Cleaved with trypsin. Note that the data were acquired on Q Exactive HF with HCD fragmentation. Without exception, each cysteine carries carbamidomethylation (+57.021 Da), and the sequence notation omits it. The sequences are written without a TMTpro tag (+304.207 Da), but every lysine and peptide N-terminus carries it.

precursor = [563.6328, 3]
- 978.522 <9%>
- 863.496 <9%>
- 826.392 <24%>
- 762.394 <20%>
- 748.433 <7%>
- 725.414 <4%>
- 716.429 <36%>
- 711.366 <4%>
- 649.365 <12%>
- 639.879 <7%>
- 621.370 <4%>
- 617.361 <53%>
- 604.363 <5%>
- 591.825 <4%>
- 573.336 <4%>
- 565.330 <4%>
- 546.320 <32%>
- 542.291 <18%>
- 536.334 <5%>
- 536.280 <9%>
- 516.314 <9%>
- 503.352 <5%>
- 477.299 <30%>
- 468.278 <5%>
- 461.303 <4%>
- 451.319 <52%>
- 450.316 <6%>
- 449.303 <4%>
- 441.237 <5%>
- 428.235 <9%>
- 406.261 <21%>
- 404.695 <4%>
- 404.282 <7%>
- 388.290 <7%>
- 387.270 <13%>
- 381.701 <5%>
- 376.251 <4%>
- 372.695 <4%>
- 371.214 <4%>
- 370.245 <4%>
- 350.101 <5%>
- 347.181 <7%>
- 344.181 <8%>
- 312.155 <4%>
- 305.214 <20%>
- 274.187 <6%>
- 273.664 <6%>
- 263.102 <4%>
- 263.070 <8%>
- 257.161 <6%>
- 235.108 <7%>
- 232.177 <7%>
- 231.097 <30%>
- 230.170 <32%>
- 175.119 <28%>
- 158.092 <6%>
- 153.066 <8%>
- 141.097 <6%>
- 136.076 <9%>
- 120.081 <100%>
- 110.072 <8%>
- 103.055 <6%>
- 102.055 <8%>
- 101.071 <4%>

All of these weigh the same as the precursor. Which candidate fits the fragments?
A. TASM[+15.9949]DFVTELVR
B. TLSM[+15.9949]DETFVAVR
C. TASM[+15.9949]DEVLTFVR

A
The matched b and y ions number 12 for A, 3 for B and 8 for C.

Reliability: high
Identified fragments:
- y1 +R, 175.119
- y2 +V, 274.187
- y3 +L, 387.270
- y4 +E, 516.314
- y5 +T, 617.361
- y6 +V, 716.429
- y7 +F, 863.496
- y8 +D, 978.522
- b1 +T, 406.261
- b2 +A, 477.299
- b4 +SM[+15.9949], 711.366
- b5 +D, 826.392
- y1-17, 158.092
- y2-17, 257.161
- y3-17, 370.245
- b3-18, 546.320
- b5-64, 762.394
- a2, 449.303
- a3, 536.334
- int TE, 231.097
- int DF-28, 235.108
- int M[+15.9949]D, 263.070
- int DF, 263.102
- int TEL, 344.181
- int SM[+15.9949]D, 350.101
- Imm-E, 102.055
- Imm-F, 120.081
- tag ion, 305.214